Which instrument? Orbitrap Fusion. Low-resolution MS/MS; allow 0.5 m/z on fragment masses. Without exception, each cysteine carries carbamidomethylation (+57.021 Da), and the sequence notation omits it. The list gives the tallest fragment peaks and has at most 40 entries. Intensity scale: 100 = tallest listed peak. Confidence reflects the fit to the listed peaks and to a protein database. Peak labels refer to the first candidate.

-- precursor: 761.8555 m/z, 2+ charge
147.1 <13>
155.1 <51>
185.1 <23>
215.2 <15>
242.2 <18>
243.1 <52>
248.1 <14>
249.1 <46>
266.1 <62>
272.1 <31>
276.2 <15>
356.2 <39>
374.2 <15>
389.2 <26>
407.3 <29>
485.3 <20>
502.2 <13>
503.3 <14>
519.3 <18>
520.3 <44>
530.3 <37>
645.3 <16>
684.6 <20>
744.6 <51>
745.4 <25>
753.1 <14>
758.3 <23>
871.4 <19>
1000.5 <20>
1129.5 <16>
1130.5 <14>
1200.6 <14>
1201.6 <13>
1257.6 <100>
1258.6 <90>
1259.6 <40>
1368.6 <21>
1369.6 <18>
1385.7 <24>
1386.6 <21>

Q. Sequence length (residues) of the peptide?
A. 13 residues.

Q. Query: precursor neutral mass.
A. The expression (m/z − 1.00728) × 2 evaluates to 1521.696 Da.

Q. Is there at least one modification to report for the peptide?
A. Yes, the peptide has a heavy SILAC label on R13.

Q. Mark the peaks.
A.
mz,ion
1257.6,y11
1258.6,y11 isotope
266.1,b2
249.1,b2-NH3
530.3,y4
272.1,y2
1385.7,y12
185.1,y1
758.3,y6
1386.6,y12 isotope
1368.6,y12-NH3
684.6,y12-H2O 2+
1000.5,y8
871.4,y7
1369.6,y12-NH3 isotope
1129.5,y9
645.3,y5
248.1,b2-H2O
1200.6,y10
753.1,prec-H2O 2+
1130.5,y9 isotope
1201.6,y10 isotope

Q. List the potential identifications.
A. HQGAEELLDEESR(+10) (99%)

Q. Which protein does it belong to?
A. Coiled-coil domain-containing protein 93 (CCDC93, Q567U6), residues 185 to 197.

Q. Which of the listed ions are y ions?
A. y1, y2, y4, y5, y6, y7, y8, y9, y10, y11 and y12.

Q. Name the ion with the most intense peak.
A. Ion: y11. m/z: 1257.6. Corresponds to the last 11 residues (GAEELLDEESR), charge 1+.

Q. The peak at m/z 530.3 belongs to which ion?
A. m/z 530.3 = y4; the last 4 residues (EESR), charge 1+.